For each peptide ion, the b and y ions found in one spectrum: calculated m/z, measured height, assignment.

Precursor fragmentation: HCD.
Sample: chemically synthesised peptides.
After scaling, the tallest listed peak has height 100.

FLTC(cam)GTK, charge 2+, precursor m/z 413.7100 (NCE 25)
566.260	100 y5
679.344	27 y6
261.160	13 b2
465.213	7 y4
305.182	5 y3
147.113	2 y1
248.160	1 y2
340.176	1 y6^2
522.238	1 b4
283.634	1 y5^2
362.207	1 b3

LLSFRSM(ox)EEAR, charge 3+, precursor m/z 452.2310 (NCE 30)
564.759	100 y9^2
621.301	36 y10^2
246.156	20 y2
227.175	8 b2
175.119	7 y1
521.243	5 y8^2
375.199	3 y3
504.241	2 y4
738.309	2 y6
447.709	1 y7^2

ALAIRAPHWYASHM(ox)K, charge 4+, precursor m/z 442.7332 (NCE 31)
528.602	100 y13^3
752.340	50 y6
185.128	40 b2
589.276	40 y5
566.296	37 y14^3
294.148	26 y2
147.113	23 y1
938.419	20 y7
518.239	18 y4
469.713	17 y7^2
431.207	16 y3
590.325	12 b10^2
504.922	10 y12^3
415.753	9 b8^2
525.351	8 b5
830.500	7 b8
508.793	6 b9^2
596.388	5 b6
625.843	5 b11^2
669.359	5 b12^2
256.166	4 b3
376.673	4 y6^2
700.338	4 y11^2
538.243	3 y8^2
792.399	3 y13^2

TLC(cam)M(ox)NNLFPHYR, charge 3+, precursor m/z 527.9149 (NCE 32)
572.294	100 y4
719.362	26 y5
286.651	12 y4^2
215.139	9 b2
475.241	9 y3
338.182	7 y2
750.291	7 b6
684.303	7 y10^2
1060.532	7 y8
832.446	7 y6
175.119	6 y1
238.124	4 y3^2
946.489	4 y7
863.375	3 b7
360.185	2 y5^2
604.287	2 y9^2
375.170	1 b3
636.248	1 b5
530.770	1 y8^2
416.727	1 y6^2
473.748	1 y7^2

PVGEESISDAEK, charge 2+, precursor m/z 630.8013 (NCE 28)
1064.474	100 y10
197.128	64 b2
147.113	26 y1
878.410	20 y8
383.193	19 b4
1163.543	19 y11
749.368	19 y7
549.251	15 y5
347.193	14 y3
254.150	12 b3
512.235	10 b5
582.275	8 y11^2
662.336	7 y6
914.410	6 b9
1007.453	6 y9
462.219	5 y4
712.351	5 b7
599.267	4 b6
985.447	4 b10
276.155	3 y2
799.383	2 b8
532.741	1 y10^2